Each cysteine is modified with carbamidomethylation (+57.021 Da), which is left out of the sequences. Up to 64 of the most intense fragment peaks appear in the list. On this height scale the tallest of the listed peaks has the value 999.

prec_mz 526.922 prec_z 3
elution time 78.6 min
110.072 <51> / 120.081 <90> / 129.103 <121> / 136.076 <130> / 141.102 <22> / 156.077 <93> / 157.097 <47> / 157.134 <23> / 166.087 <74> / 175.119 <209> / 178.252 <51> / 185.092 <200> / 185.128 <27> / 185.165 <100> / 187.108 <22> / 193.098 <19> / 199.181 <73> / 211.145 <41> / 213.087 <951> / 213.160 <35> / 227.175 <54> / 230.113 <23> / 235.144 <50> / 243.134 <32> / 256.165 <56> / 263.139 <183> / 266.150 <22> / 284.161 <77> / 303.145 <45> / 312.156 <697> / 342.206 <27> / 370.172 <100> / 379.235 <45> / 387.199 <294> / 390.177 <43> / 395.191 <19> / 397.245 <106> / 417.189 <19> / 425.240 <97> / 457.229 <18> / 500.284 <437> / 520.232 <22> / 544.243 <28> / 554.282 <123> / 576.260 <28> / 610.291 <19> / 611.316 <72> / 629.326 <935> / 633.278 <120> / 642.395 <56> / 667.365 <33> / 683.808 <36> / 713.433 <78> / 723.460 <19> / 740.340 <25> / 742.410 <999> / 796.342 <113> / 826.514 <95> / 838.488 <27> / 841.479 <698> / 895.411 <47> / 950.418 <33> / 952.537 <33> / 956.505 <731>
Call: none found
Neutral mass: 1577.744 Da

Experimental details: Sample: Moorella thermoacetica ATCC 39073. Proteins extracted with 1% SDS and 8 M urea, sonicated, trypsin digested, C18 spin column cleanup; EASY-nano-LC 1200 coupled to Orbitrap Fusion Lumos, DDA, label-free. Digestion enzyme: trypsin. Instrument used: Orbitrap Fusion Lumos. Fragmentation used: HCD.